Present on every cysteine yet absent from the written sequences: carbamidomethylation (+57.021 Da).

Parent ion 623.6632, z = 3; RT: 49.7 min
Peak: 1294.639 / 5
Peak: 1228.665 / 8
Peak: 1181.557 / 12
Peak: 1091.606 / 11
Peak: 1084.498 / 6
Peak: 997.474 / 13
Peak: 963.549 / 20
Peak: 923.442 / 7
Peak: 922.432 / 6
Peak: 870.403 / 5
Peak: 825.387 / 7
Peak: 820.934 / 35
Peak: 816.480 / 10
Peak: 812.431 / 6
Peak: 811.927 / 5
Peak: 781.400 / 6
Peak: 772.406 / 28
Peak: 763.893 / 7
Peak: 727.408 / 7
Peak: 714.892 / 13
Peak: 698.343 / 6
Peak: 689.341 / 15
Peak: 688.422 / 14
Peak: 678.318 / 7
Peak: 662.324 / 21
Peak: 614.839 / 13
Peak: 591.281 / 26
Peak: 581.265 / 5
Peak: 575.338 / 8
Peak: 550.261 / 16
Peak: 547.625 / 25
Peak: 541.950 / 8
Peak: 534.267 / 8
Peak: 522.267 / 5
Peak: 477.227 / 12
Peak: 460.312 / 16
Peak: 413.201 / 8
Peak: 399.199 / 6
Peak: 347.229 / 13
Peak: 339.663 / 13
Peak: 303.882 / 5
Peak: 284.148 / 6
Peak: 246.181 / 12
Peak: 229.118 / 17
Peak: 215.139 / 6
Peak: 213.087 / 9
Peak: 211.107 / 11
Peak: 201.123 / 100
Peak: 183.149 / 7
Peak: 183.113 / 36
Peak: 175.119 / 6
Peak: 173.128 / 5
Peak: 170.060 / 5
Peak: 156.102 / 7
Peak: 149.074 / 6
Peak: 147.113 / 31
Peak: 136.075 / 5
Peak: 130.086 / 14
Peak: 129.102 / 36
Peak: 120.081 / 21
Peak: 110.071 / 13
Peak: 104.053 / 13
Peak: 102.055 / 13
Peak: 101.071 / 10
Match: EVPN[Deamidated]TVHQFQLDITVK
Conf.: firm
PTMs: deamidation on N4; Calculated mass: 1867.9680 Da; Mass error: -0.1 ppm; Intensity explained: 70%; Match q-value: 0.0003; Species: Homo sapiens; Neutral mass: 1867.968 Da
Peaks accounted for: 101.071 (immonium Q), 102.055 (a1), 110.071 (immonium H), 120.081 (immonium F), 129.102 (y1-H2O), 130.086 (y1-NH3), 147.113 (y1), 201.123 (a2), 211.107 (b2-H2O), 213.087 (internal-PN[Deamidated]), 215.139 (internal-IT), 229.118 (b2), 246.181 (y2), 347.229 (y3), 413.201 (internal-VPN[Deamidated]T), 460.312 (y4), 547.625 (y14+++), 550.261 (internal-PN[Deamidated]TVH), 575.338 (y5), 591.281 (b10++), 614.839 (y10++), 678.318 (internal-PN[Deamidated]TVHQ), 688.422 (y6), 714.892 (y12++), 763.893 (y13-NH3++), 772.406 (y13++), 811.927 (y14-H2O++), 812.431 (y14-H2O++ M+1), 816.480 (y7), 820.934 (y14++), 963.549 (y8), 1091.606 (y9), 1181.557 (b10), 1228.665 (y10), 1294.639 (b11)

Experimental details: The sample is from Homo sapiens. Recorded for this sample: material: right atrium biopsy; clinical group: mitral valve regurgitation; fraction: 1. Enzyme used for proteolysis: trypsin. Fragmentation by HCD; spectra measured on Q Exactive.